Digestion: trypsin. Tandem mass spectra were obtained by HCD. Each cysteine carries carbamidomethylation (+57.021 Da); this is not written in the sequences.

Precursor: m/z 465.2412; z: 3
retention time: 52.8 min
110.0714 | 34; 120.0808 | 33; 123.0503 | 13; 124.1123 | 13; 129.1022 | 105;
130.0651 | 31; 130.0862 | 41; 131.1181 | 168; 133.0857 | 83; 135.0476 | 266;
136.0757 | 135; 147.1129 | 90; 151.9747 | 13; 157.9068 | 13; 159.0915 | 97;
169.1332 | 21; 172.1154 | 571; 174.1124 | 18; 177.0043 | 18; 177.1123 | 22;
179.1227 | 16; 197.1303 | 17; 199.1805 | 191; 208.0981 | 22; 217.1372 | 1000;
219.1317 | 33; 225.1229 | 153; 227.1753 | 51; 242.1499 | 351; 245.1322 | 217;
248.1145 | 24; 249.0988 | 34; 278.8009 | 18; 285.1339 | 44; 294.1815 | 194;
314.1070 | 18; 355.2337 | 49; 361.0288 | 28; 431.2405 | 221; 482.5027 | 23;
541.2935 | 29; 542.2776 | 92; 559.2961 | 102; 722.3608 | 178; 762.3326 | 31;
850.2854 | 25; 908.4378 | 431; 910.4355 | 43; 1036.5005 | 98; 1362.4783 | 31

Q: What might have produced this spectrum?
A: MLLQWYQHFK
Probability: 99%

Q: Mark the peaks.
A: 110.07 [imm H] | 120.08 [imm F] | 129.10 [y1-H2O] | 130.09 [y1-NH3] | 136.08 [imm Y] | 147.11 [y1] | 159.09 [imm W] | 199.18 [internal-LL-CO] | 217.14 [a2] | 227.18 [internal-LL] | 242.15 [internal-LQ] | 245.13 [b2] | 285.13 [internal-HF] | 294.18 [y2] | 355.23 [internal-LLQ] | 431.24 [y3] | 542.28 [y4-NH3] | 559.30 [y4] | 722.36 [y5] | 908.44 [y6] | 1036.50 [y7]

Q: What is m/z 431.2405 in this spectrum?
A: m/z 431.2405, ion y3, the last 3 residues (HFK), charge 1+.